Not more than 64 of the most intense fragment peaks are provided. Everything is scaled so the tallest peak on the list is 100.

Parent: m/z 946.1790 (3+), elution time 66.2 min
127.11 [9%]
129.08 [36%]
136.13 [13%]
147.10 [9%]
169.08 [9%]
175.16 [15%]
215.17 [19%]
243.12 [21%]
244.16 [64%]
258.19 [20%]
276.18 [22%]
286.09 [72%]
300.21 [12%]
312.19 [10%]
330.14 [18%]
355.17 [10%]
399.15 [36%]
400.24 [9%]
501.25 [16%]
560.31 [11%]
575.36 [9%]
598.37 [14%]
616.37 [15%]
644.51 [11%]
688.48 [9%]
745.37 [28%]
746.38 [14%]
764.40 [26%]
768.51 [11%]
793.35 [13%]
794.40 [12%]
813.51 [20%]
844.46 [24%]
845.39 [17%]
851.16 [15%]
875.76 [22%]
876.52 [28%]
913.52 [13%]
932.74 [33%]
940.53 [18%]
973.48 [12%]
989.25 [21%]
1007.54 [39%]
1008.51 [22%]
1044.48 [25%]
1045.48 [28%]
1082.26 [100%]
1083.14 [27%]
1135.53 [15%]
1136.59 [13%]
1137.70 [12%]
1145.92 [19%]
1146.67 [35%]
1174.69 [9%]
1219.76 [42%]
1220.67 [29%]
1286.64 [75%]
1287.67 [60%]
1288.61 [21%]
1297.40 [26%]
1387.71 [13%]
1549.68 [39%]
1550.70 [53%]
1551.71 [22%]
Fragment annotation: -
Sequences that fit: unassigned
Observed mass: 2835.515 Da

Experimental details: The digesting enzyme was trypsin. Fragmentation was carried out by HCD, with Orbitrap Fusion as the instrument. Low-resolution MS/MS; allow 0.5 m/z on fragment masses.